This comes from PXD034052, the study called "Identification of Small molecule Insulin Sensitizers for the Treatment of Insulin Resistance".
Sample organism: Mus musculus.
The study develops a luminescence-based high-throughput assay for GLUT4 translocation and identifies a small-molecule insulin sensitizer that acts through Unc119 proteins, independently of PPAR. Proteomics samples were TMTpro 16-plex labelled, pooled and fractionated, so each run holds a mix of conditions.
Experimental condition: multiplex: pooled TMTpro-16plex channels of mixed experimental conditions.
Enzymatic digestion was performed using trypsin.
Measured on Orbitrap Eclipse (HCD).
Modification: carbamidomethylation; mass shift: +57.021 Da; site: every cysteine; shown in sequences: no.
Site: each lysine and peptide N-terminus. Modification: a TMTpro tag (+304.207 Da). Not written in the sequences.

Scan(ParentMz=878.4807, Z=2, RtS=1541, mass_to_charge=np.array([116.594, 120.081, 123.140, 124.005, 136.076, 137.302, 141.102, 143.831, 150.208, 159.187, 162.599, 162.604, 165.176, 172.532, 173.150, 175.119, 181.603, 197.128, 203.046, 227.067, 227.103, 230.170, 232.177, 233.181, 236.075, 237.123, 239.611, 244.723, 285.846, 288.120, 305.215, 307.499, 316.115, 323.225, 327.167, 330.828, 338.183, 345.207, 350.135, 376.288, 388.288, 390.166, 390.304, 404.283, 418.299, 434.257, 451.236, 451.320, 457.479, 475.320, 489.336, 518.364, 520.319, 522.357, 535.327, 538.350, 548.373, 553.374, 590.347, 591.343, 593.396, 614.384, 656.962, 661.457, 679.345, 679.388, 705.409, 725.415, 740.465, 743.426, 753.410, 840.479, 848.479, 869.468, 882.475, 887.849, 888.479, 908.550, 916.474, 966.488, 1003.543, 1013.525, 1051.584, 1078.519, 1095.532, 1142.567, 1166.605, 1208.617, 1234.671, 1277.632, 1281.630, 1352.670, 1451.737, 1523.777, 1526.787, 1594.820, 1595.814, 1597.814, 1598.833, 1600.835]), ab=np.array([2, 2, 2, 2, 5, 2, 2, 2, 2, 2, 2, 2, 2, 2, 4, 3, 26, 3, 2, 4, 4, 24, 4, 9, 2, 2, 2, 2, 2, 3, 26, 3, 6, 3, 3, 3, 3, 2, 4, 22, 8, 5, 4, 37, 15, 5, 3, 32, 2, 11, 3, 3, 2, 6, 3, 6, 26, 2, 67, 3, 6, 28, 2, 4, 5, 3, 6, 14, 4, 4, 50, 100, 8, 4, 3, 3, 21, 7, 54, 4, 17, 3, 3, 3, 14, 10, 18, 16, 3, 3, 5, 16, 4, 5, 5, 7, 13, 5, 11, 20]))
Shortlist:
* VADYYPEYK | 0.99
Mods: only the fixed ones
Calculated mass: 1754.9376 Da
Backbone bonds with an ion: 8 of 8
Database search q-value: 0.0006
Species: Mus musculus
Measured neutral mass: 1754.947 Da
Ions assigned: {"136.08": "imm Y", "227.10": "int PE", "305.22": "intact tag", "350.14": "int ADY", "376.29": "a1", "390.17": "int YPE", "404.28": "b1", "451.32": "y1", "475.32": "b2", "590.35": "b3", "614.38": "y2", "725.42": "y3-18", "743.43": "y3", "753.41": "b4", "840.48": "y4", "869.47": "precursor-18(2+)", "888.48": "a5", "916.47": "b5", "1003.54": "y5", "1013.53": "b6", "1142.57": "b7", "1166.61": "y6", "1281.63": "y7", "1352.67": "y8"}